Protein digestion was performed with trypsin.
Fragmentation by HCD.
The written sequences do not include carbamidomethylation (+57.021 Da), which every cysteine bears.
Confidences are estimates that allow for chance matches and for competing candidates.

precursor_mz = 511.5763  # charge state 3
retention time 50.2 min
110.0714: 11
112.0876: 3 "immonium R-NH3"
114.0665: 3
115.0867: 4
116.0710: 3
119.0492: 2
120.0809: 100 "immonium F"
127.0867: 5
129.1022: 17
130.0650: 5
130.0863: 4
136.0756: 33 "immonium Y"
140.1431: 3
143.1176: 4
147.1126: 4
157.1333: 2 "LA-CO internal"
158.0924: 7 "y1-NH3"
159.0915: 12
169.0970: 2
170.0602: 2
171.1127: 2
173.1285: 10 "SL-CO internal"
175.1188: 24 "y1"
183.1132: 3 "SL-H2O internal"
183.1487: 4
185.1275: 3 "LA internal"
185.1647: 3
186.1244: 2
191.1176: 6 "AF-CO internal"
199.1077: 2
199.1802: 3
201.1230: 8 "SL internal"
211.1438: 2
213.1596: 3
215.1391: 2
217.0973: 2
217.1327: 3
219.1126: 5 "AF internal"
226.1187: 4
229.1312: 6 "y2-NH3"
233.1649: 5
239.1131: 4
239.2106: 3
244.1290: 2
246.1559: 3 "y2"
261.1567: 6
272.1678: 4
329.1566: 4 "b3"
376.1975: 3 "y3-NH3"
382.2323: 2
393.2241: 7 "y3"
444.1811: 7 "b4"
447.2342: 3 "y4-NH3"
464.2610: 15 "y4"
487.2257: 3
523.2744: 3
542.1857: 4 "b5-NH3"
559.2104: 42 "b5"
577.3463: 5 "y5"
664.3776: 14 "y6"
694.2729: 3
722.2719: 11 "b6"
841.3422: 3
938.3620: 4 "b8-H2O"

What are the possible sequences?
RGDDDYFSLAFAR (confidence 99%)

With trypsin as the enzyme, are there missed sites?
Yes; the enzyme missed 1, after R1.

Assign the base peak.
That peak, m/z 120.0809, is immonium F: the immonium ion of phenylalanine.

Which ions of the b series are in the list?
b3, b4, b5 and b6.

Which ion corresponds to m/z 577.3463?
The peak at m/z 577.3463 belongs to y5, i.e. the last 5 residues (LAFAR), charge 1+.